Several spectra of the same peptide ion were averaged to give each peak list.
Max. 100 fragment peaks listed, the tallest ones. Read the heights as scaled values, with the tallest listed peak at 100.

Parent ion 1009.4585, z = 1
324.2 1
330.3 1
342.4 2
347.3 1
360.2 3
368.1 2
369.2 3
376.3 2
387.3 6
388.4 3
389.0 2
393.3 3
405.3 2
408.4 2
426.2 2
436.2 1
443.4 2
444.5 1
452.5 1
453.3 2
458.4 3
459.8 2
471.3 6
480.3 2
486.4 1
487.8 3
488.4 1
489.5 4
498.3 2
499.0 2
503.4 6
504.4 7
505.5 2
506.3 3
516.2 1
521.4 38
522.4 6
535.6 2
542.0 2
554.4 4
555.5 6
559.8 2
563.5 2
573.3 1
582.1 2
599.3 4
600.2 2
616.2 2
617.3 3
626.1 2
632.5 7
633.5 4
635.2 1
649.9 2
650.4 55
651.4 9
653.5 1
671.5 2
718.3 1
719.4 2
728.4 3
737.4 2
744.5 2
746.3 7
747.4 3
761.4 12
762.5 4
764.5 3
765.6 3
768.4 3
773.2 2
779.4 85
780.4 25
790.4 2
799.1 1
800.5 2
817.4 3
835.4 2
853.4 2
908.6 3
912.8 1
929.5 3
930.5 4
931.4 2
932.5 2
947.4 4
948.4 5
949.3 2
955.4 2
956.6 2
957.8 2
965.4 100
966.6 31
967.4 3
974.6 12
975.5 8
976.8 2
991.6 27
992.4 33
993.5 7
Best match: TEEEQFAR (confident, 99%)
Mods: none
Molecular formula: C42H64N12O17
Theoretical neutral mass: 1008.4512 Da
Bond coverage: 3 of 7
Source protein: Alanine--tRNA ligase (alaS, P00957)
Protein positions: 362-369
Protein's organism: Escherichia coli
Peak identities: {"y4": 521.4, "y5": 650.4, "y6": 779.4, "y6-H2O": 761.4, "parent-H2O": 991.6, "parent-NH3": 992.4, "y4 13C": 522.4, "y5 13C": 651.4, "y6-H2O 13C": 762.5, "y6 13C": 780.4}

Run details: Taxonomy: Escherichia coli. Peptide fragmentation: CID. The fragment scans are low resolution (about ±0.5 m/z).